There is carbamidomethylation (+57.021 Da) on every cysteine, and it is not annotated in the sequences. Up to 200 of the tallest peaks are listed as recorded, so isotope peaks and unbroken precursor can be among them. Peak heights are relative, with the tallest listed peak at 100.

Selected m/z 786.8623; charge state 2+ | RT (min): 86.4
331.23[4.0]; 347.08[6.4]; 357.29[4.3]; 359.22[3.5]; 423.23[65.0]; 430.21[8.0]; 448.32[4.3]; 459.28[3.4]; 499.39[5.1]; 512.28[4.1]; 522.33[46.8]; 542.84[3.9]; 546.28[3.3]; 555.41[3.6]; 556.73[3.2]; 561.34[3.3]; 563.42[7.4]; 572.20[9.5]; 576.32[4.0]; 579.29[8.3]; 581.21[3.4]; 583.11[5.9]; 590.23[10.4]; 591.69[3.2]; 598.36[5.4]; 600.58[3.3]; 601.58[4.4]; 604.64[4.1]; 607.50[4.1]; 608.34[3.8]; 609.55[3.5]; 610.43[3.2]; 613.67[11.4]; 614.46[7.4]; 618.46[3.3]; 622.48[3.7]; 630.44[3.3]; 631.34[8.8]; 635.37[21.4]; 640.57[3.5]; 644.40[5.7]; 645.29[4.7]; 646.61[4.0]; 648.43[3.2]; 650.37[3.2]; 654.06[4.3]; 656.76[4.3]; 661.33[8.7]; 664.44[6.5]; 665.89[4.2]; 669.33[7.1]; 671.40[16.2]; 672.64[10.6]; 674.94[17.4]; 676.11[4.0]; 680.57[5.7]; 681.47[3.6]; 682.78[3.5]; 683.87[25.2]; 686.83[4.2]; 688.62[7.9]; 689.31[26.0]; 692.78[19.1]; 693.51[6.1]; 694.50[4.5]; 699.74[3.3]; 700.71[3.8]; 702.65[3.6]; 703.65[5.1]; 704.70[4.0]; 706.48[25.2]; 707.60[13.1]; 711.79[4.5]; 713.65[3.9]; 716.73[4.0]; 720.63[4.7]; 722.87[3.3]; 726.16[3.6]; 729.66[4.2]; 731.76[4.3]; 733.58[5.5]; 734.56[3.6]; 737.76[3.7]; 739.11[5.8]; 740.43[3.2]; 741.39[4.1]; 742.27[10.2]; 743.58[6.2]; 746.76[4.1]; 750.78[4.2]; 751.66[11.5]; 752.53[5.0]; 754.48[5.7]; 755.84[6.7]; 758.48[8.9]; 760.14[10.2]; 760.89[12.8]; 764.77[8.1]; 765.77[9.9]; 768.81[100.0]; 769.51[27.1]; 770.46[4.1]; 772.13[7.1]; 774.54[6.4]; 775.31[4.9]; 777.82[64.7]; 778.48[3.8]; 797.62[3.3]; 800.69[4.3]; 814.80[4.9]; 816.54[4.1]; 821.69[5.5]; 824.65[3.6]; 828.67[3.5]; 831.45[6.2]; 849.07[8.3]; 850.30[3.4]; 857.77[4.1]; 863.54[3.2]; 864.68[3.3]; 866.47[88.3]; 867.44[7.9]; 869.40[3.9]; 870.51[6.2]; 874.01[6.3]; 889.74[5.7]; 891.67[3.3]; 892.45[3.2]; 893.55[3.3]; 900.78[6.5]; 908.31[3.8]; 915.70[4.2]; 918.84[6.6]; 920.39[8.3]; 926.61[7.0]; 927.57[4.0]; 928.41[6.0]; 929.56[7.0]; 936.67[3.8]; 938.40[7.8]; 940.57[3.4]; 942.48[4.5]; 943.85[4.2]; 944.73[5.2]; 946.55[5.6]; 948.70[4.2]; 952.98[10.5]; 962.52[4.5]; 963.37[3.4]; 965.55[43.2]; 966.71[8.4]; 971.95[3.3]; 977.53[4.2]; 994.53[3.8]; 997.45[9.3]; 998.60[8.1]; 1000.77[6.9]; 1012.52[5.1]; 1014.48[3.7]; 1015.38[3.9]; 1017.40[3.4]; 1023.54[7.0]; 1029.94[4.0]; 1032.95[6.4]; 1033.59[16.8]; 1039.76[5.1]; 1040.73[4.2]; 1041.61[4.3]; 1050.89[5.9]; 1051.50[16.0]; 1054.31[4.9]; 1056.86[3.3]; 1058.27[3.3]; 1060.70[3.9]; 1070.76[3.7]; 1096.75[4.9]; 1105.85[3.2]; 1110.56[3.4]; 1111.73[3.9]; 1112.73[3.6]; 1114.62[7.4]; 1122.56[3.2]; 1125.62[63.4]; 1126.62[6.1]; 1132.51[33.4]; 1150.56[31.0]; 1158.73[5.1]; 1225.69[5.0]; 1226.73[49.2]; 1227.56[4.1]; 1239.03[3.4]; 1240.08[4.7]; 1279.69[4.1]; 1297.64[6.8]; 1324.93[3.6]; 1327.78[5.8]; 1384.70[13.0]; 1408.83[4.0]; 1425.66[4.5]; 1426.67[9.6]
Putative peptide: GMGTTCVCALVFEK (99%)
Formula: C66H109N17O21S3
Precursor error: -2.9 ppm
Explained intensity: 41%
Bond coverage: 12 of 13
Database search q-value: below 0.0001
Explained peaks:
ion	m/z
y7	866.47
y3	423.23
parent-18^2+	777.82
y9	1125.62
y10	1226.73
y4	522.33
y8	965.55
b11-18	1132.51
b11	1150.56
b7-18	689.31
y6	706.48
y12-18^2+	683.87
y5	635.37
b10	1051.50
y6 isotope	707.60
y12	1384.70
b6-18	590.23
b13	1426.67
y13^2+	758.48
y8 isotope	966.71
b9-18	920.39
b5-18	430.21
b9	938.40
b12	1297.64
y9 isotope	1126.62
b5	448.32
y10 isotope	1227.56

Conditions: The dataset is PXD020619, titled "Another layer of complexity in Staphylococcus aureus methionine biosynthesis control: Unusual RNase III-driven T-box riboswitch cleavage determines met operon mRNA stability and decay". Sample from Staphylococcus aureus subsp. aureus str. Newman. Recorded for this sample: strain: Newman; material: cells; medium: chemically defined medium without methionine; treatment: methionine addition after methionine deprivation; dose: 10 mM methionine; time: 240 min after methionine addition; method: Orbitrap Elite, label-free. Proteolysis: trypsin. The fragmentation method was CID. Fragment masses are of low resolution, good to about 0.5 m/z.